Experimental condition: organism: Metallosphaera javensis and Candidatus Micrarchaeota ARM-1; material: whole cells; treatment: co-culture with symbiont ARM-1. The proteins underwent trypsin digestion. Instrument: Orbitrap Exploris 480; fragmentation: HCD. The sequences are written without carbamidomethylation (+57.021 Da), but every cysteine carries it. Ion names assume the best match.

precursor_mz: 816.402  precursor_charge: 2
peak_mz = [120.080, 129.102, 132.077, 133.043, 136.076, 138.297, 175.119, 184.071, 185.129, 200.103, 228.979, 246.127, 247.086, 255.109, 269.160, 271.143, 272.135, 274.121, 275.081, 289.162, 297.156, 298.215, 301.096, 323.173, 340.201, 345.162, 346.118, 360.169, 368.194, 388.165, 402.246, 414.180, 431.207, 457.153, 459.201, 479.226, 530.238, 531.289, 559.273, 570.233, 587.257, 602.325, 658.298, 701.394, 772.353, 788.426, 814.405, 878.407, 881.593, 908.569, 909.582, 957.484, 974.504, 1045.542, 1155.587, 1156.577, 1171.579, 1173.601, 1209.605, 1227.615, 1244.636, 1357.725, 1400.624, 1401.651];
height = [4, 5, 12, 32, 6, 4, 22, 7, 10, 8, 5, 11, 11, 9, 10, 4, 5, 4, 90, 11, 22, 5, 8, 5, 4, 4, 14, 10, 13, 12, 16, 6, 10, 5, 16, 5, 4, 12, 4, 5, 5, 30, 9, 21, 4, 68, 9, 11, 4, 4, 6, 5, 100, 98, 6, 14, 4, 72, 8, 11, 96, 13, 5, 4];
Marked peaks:
mz,ion
175.119,y1
289.162,y2
402.246,y3
531.289,y4
602.325,y5
701.394,y6
788.426,y7
974.504,y8
1045.542,y9
1173.601,y10
1244.636,y11
1357.725,y12
275.081,b3
388.165,b4
459.201,b5
587.257,b6
658.298,b7
272.135,y2-NH3
957.484,y8-NH3
1155.587,y10-H2O
1156.577,y10-NH3
1227.615,y11-NH3
570.233,b6-NH3
247.086,a3
360.169,a4
431.207,a5
185.129,internal IA
200.103,internal AQ
246.127,internal CI-CO
271.143,internal AQA
274.121,internal CI
133.043,immonium C(cam)
Top candidate: GGCIAQAWSVAELNR (confident, 99%)
Mods: only the fixed ones; Calculated mass: 1630.7886 Da; Explained intensity: 79%; Measured neutral mass: 1630.789 Da; Residues the ladder does not order: G1-C3